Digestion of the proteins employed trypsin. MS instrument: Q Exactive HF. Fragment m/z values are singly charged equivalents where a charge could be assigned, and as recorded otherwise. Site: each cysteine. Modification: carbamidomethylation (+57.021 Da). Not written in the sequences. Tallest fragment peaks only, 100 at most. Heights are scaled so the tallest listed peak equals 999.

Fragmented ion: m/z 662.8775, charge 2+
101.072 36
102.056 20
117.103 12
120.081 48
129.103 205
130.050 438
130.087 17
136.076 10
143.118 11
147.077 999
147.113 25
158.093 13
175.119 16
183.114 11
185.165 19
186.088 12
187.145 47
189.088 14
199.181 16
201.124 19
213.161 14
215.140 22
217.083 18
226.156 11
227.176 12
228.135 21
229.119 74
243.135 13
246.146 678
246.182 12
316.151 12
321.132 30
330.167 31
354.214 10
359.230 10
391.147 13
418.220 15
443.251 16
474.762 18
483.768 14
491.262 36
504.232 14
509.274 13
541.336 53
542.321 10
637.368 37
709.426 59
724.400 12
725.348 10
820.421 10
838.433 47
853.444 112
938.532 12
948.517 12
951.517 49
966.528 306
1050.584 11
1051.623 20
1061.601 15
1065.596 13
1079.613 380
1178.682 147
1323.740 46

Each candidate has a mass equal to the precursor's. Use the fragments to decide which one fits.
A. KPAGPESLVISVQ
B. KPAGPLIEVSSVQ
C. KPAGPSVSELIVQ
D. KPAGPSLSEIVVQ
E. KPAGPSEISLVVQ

C; KPAGPSVSELIVQ.

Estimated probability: 0.99
Fragment ions: 147.077 [y1], 246.146 [y2], 359.230 [y3], 226.156 [b2], 354.214 [b4], 637.368 [b7], 724.400 [b8], 853.444 [b9], 966.528 [b10], 483.768 [b10^2], 1079.613 [b11], 1178.682 [b12], 130.050 [y1-NH3], 228.135 [y2-H2O], 229.119 [y2-NH3], 418.220 [b9-H2O^2], 948.517 [b10-H2O], 474.762 [b10-H2O^2], 1061.601 [b11-H2O], 938.532 [a10], 1051.623 [a11], 185.165 [int IV-CO], 189.088 [int SE-CO], 199.181 [int LI-CO], 213.161 [int IV], 215.140 [int EL-CO], 217.083 [int SE], 227.176 [int LI], 243.135 [int EL], 316.151 [int VSE], 330.167 [int SEL], 443.251 [int SELI], 509.274 [int PAGPSV], 101.072 [imm(Q)], 102.056 [imm(E)]